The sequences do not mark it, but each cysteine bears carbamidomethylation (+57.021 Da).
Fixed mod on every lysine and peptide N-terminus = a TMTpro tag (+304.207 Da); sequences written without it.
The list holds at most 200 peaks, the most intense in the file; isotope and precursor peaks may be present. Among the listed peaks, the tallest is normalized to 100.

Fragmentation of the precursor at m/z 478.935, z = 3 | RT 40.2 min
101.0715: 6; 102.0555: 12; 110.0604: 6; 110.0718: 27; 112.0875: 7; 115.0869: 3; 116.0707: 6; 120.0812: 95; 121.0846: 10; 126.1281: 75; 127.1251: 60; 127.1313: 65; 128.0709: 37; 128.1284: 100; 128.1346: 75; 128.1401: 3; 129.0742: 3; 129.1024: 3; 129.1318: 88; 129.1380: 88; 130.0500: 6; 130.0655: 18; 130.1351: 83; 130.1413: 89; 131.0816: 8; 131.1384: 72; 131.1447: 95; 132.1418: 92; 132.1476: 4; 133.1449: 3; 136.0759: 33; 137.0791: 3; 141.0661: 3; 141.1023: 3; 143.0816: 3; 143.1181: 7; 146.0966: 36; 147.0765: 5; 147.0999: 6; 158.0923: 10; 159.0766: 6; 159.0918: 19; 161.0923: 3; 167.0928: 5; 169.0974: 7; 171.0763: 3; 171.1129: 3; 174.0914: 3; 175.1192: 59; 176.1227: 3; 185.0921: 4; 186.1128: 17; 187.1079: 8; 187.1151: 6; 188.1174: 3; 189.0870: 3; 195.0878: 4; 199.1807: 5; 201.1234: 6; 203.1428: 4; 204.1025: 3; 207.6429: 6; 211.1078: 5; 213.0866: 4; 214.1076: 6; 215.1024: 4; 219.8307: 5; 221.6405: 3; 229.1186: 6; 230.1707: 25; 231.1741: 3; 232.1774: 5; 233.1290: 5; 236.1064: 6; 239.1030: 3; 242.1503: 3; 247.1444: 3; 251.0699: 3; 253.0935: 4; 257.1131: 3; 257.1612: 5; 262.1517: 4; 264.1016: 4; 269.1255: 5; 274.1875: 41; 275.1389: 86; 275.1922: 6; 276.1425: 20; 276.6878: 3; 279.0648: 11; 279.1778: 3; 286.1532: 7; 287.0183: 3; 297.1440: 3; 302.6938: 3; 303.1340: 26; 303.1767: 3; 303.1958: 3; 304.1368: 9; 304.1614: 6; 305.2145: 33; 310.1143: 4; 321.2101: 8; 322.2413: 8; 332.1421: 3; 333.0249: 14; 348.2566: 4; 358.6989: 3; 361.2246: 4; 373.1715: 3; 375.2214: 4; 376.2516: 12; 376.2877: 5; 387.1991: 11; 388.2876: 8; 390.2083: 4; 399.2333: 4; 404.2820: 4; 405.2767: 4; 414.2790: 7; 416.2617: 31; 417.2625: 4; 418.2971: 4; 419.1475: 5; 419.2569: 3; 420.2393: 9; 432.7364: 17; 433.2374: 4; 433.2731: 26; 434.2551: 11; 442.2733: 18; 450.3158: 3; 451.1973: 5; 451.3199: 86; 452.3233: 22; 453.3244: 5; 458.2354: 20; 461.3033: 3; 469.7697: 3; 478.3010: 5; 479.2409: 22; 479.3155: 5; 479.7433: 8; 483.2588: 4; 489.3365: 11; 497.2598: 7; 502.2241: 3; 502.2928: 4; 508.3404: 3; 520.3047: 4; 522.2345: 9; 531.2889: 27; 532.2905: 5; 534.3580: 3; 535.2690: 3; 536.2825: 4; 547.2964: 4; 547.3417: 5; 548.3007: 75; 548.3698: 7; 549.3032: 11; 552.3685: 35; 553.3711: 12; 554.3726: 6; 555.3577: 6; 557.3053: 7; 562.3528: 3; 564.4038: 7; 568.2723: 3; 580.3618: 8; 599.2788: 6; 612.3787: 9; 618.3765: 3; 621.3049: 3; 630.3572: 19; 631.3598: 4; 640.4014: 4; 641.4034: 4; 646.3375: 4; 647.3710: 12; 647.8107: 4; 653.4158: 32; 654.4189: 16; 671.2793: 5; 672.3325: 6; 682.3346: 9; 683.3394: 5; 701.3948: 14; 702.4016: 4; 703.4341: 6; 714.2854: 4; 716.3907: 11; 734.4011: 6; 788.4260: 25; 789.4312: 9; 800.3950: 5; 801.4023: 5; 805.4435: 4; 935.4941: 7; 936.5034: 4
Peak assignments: 175.1192 [y1 +R]; 303.1767 [y2 +Q]; 416.2617 [y3 +L]; 531.2889 [y4 +D]; 630.3572 [y5 +V]; 701.3948 [y6 +A]; 788.4260 [y7 +S]; 433.2731 [b1 +Q]; 548.3007 [b2 +D]; 647.3710 [b3 +V]; 734.4011 [b4 +S]; 805.4435 [b5 +A]; 158.0923 [y1-NH3]; 286.1532 [y2-NH3]; 399.2333 [y3-NH3]; 716.3907 [b4-H2O]; 405.2767 [a1]; 520.3047 [a2]; 373.1715 [int. DVSA]; 101.0715 [imm. Q]; 112.0875 [imm. R-NH3]; 305.2145 [cleaved tag]; 126.1281 [tag reporter]; 127.1251 [tag reporter]; 127.1313 [tag reporter]; 128.1284 [tag reporter]; 128.1346 [tag reporter]; 128.1401 [tag reporter]; 129.1318 [tag reporter]; 129.1380 [tag reporter]; 130.1351 [tag reporter]; 130.1413 [tag reporter]; 131.1384 [tag reporter]; 131.1447 [tag reporter]; 132.1418 [tag reporter]; 132.1476 [tag reporter]; 133.1449 [tag reporter]; 176.1227 [y1 M+1]; 417.2625 [y3 M+1]; 532.2905 [y4 M+1]; 549.3032 [b2 M+1]; 631.3598 [y5 M+1]; 702.4016 [y6 M+1]; 789.4312 [y7 M+1]
Assignment: QDVSAVDLQR
Reliability: very high
Next best: none in contention
Elemental formula: C54[13C]7H104N16[15N]2O21
Share of listed intensity explained: 50%
Backbone bonds with an ion: 9 of 9
Measured neutral mass: 1433.783 Da
Probably co-isolated: HIGHDEWDVAM[+15.9949]ER/4 at m/z 479.48, with 304.1614 [y2]; 451.1973 [y3]; 522.2345 [y4]; 555.3577 [b2]; 612.3787 [b3]; 621.3049 [y5]

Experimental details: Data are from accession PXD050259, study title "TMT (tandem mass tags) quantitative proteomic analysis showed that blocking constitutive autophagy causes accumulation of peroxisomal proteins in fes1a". Sample: Arabidopsis thaliana. Experimental condition: material: seedlings; medium: MS solid medium. Proteolysis: trypsin. Spectra from Q Exactive HF, fragmentation method HCD.